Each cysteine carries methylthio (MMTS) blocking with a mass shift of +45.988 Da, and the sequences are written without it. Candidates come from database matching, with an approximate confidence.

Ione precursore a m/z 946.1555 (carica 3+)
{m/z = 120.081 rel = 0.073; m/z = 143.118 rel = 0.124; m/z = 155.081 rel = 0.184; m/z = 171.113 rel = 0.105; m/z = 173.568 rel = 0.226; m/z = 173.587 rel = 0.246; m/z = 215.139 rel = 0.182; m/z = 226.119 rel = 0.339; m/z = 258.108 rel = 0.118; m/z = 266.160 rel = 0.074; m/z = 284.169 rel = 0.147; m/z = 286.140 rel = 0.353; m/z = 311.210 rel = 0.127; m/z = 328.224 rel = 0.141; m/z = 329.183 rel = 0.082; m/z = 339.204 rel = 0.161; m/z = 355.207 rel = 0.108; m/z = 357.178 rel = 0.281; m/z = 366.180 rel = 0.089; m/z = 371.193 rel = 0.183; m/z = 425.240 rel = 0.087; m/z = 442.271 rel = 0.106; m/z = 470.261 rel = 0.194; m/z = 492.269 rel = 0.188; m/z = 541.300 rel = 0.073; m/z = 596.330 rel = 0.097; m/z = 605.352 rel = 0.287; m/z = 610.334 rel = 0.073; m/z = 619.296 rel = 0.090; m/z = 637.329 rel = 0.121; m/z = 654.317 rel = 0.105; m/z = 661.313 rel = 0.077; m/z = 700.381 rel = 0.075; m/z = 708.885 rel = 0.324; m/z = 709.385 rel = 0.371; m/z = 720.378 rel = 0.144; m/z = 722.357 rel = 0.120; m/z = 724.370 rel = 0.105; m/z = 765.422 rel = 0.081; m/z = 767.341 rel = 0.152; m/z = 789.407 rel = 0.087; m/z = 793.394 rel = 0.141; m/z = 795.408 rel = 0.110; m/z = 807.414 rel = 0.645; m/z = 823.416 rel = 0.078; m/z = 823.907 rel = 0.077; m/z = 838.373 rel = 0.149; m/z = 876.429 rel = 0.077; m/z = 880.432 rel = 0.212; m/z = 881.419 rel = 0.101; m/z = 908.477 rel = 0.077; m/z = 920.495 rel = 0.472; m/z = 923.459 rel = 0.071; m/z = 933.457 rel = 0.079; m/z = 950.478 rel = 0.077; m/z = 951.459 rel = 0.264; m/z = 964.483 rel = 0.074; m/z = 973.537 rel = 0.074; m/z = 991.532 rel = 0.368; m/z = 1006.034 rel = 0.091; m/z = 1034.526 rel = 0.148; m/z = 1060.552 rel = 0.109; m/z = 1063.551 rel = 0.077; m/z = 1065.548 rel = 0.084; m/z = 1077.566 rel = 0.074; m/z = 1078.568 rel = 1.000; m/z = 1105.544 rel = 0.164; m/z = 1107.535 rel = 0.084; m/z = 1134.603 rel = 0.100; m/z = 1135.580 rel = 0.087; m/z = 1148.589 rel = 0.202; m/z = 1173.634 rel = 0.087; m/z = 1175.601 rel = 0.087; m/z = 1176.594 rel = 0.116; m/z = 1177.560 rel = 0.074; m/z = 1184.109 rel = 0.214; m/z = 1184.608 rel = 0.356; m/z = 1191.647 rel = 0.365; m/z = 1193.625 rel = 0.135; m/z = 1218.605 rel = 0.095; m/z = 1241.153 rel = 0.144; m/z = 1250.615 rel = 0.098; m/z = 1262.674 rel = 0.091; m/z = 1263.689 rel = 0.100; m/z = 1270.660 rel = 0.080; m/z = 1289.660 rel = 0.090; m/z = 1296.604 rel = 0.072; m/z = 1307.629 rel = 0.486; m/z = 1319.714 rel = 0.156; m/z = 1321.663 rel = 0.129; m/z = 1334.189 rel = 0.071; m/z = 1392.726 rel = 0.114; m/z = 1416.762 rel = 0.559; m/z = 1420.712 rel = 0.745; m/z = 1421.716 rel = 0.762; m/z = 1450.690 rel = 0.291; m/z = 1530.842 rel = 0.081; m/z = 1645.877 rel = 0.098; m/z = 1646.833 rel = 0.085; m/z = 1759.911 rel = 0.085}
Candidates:
  VADALASAAGHLDDLPGALSALSDLHAHK | 0.99
Calculated mass: 2835.4515 Da
Mass error: -2.4 ppm
Explained intensity: 65%
Protein's organism: Mus musculus
Measured neutral mass: 2835.445 Da
Residues the ladder does not order: V1-A2, S7-H11, H28-K29
Peaks accounted for:
284.169  y2
355.207  y3
492.269  y4
605.352  y5
720.378  y6
807.414  y7
920.495  y8
991.532  y9
1078.568  y10
1191.647  y11
596.330  y11^2+
1262.674  y12
1319.714  y13
1416.762  y14
708.885  y14^2+
765.422  y15^2+
1759.911  y17
1148.589  y23^2+
1184.109  y24^2+
171.113  b2
286.140  b3
357.178  b4
470.261  b5
541.300  b6
964.483  b11
1077.566  b12
1307.629  b14
654.317  b14^2+
1420.712  b15
823.416  b18^2+
266.160  y2-H2O
789.407  y7-H2O
1060.552  y10-H2O
1173.634  y11-H2O
700.381  y14-NH3^2+
1175.601  y24-NH3^2+
143.118  a2
329.183  a4
155.081  int(PG)
226.119  int(PGA)
258.108  int(ADA)
339.204  int(LPGA)
366.180  int(HLD)
371.193  int(ADAL)
709.385  y14^2+ 13C
1184.608  y24^2+ 13C
1421.716  b15 13C

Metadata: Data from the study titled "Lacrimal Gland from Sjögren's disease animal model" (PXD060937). Organism(s): Mus musculus. Sample conditions: material: lacrimal gland; strain: BALB/c; health: healthy control; time: 38 weeks of age; extract: urea lysate, S-Trap tryptic digest. Protein cleavage by trypsin. The measurements used Orbitrap Fusion ETD as the mass spectrometer and HCD for fragmentation.